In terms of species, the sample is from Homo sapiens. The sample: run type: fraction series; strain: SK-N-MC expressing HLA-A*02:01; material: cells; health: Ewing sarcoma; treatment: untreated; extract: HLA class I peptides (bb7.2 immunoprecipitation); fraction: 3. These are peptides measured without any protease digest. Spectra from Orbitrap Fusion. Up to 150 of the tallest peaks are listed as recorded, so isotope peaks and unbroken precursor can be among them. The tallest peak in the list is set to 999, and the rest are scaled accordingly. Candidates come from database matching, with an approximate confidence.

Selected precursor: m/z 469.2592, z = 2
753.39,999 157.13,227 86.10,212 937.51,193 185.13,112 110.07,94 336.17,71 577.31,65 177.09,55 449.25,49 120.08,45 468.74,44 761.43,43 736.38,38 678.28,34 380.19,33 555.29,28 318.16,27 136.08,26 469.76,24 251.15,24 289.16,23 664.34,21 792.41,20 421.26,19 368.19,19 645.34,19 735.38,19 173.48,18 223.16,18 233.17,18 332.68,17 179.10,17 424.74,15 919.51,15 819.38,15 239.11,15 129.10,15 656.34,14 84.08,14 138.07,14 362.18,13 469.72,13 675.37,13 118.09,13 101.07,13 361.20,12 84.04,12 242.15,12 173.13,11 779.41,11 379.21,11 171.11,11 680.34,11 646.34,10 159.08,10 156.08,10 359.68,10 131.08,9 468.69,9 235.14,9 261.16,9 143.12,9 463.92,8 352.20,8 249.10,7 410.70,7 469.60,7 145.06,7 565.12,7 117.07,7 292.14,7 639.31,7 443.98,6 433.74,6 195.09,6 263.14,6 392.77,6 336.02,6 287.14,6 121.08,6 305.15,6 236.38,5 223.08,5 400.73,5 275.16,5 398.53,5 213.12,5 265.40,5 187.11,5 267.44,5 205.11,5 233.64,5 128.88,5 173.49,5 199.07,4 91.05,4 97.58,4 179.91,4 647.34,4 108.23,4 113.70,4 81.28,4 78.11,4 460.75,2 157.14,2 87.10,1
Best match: ALPTHLQSA 0.99
PTMs: none
Calculated mass: 936.5029 Da
Mass error: +1.0 ppm
Intensity explained: 74%
Residues the ladder does not order: H5-L6
Explained peaks: 84.04 Imm-Q-NH3, 86.10 Imm-L/I, 87.10 Imm-L/I iso1, 101.07 Imm-Q, 110.07 Imm-H, 157.13 a2, 159.08 y2-H2O, 177.09 y2, 185.13 b2, 223.16 internal HL-CO, 239.11 internal TH, 242.15 internal LQ, 251.15 internal HL, 287.14 y3-H2O, 305.15 y3, 318.16 internal PTH-H2O, 336.17 internal PTH, 352.20 internal THL, 368.19 y7-H2O++, 379.21 internal HLQ, 424.74 b8++, 433.74 y8++, 449.25 internal LPTH, 555.29 y5, 577.31 internal PTHLQ, 639.31 y6-NH3, 656.34 y6, 664.34 internal PTHLQS, 735.38 y7-H2O, 753.39 y7, 761.43 b7, 937.51 p